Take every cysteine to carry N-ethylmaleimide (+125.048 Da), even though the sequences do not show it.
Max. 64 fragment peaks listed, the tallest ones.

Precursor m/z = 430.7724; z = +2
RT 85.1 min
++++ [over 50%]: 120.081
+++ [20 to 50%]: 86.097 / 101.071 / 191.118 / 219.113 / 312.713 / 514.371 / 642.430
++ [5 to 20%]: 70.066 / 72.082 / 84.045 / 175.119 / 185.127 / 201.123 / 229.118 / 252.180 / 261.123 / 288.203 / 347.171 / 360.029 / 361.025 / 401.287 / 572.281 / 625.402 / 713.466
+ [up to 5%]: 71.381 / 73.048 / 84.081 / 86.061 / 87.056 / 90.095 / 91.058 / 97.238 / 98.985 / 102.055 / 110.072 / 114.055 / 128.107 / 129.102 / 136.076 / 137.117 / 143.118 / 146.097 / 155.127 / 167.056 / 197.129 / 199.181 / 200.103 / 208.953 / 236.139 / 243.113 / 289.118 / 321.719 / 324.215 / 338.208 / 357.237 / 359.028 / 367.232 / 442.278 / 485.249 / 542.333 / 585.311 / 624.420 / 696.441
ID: FAQLLLR [0.99]
Formula: C41H69N11O9; Precursor error: +2.6 ppm; Explained intensity: 64%; Cleavages seen: 6 of 6; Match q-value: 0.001; Order taken from the database: none
Annotation:
* 84.045 = imm. Q-NH3
* 86.097 = imm. L/I
* 101.071 = imm. Q
* 120.081 = imm. F
* 175.119 = y1+
* 191.118 = a2+
* 200.103 = int(AQ)
* 219.113 = b2+
* 288.203 = y2+
* 321.719 = y5++
* 347.171 = b3+
* 357.237 = y6++
* 401.287 = y3+
* 514.371 = y4+
* 625.402 = y5-NH3+
* 642.430 = y5+
* 696.441 = y6-NH3+
* 713.466 = y6+

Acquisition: Taxon: Drosophila melanogaster. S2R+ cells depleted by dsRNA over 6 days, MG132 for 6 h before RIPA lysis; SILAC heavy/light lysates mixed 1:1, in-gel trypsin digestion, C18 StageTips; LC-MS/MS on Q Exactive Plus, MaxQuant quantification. Digestion of the proteins employed trypsin. The spectra come from Q Exactive Plus, and fragmentation was by HCD.